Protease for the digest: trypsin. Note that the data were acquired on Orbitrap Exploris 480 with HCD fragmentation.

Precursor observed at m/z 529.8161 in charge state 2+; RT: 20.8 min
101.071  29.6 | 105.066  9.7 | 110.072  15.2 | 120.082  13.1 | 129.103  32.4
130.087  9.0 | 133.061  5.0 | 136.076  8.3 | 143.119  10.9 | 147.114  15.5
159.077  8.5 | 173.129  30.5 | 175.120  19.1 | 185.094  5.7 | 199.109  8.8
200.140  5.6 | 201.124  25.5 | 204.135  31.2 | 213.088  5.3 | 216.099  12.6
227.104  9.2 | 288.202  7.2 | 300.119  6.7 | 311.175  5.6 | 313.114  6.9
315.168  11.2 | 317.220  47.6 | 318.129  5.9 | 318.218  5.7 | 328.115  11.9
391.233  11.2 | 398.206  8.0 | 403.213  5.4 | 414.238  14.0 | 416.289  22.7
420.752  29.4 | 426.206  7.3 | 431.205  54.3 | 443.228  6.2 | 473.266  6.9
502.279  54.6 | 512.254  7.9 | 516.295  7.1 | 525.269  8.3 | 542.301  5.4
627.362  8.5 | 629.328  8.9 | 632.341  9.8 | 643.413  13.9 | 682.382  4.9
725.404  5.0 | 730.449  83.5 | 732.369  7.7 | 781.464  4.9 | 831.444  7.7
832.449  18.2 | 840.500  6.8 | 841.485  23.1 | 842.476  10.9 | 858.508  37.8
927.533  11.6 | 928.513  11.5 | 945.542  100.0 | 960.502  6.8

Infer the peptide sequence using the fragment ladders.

The neutral mass is 1057.618 Da for the 2+ precursor at m/z 529.8161.

Beginning at water plus a proton (19.018), read the y ions from the C-terminus:
y1 147.114: +128.096 = K
y2 204.135: +57.021 = G
y3 317.220: +113.085 = L/I
y4 416.289: +99.069 = V
y6 643.413: +227.124 = a gap that could be A + R, or L/I + N, or Q + V
y7 730.449: +87.036 = S
y8 858.508: +128.059 = Q
y9 945.542: +87.034 = S
The gap from the last y ion to the whole peptide (MH+) is 113.08, which corresponds to L/I

Result: LSQS<227.124>VLGK, incomplete where a mass is shown. Leu and Ile weigh the same, so both are written L.

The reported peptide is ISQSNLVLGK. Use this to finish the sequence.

NL accounts for the 227.124 gap (calc. 227.127).
The peptide's calculated mass is 1057.613 Da.

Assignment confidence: 0.99
Interpreted peaks: Imm-Q at 101.071, y(1)-H2O at 129.103, y(1)-NH3 at 130.087, y(1) at 147.114, a(2) at 173.129, b(2) at 201.124, y(2) at 204.135, internal SQ at 216.099, b(3)-H2O at 311.175, internal SNL at 315.168, y(3) at 317.220, b(4)-H2O at 398.206, internal SNLV at 414.238, y(4) at 416.289, y(8)-H2O++ at 420.752, internal QSNL at 443.228, b(5)-H2O at 512.254, y(6) at 643.413, y(7) at 730.449, y(8)-H2O at 840.500, y(8)-NH3 at 841.485, y(8) at 858.508, y(9)-H2O at 927.533, y(9)-NH3 at 928.513, y(9) at 945.542